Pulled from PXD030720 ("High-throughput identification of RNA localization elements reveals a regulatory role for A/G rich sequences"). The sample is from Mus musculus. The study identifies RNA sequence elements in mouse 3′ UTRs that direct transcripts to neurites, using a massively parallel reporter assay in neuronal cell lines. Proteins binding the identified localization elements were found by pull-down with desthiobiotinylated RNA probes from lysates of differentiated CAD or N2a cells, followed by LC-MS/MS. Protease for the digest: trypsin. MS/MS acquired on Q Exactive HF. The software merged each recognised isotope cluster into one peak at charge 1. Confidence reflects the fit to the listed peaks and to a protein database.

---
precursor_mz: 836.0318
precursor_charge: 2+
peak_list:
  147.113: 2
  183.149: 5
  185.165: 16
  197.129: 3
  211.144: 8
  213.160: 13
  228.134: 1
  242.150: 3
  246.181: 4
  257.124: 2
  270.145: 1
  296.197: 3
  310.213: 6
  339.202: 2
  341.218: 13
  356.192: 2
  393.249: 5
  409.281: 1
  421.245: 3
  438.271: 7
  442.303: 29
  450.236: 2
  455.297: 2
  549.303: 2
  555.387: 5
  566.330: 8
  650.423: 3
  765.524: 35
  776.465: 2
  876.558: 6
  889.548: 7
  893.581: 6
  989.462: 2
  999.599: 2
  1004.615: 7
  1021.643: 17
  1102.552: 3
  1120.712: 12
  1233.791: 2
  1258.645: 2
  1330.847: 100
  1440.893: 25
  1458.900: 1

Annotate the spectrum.
- y1 +K, 147.113
- y2 +V, 246.181
- y4 +PV, 442.303
- y5 +L, 555.387
- y7 +PI, 765.524
- y8 +Q, 893.581
- y9 +Q, 1021.643
- y10 +V, 1120.712
- y11 +L, 1233.791
- y12 +P, 1330.847
- y13 +Q, 1458.900
- b2 +VI, 213.160
- b3 +Q, 341.218
- b4 +P, 438.271
- b6 +LV, 650.423
- y8-NH3, 876.558
- y9-NH3, 1004.615
- b4-NH3, 421.245
- a2, 185.165
- internal PL-CO, 183.149
- internal PV, 197.129
- internal PL, 211.144
- internal VQ, 228.134
- internal IQ, 242.150
- internal QQ, 257.124
- internal PVV, 296.197
- internal PLV, 310.213
- internal IQP, 339.202
- internal VQQ, 356.192
- internal LPVV, 409.281
- internal PLVQQ, 566.330

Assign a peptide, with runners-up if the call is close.
VIQPLVQQPILPVVK
How sure: 99%

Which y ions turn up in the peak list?
y1, y2, y4, y5, y7, y8, y9, y10, y11, y12 and y13.

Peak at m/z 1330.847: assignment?
Ion: y12. m/z: 1330.847. Corresponds to the last 12 residues (PLVQQPILPVVK), charge 1+.

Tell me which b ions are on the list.
b2, b3, b4 and b6.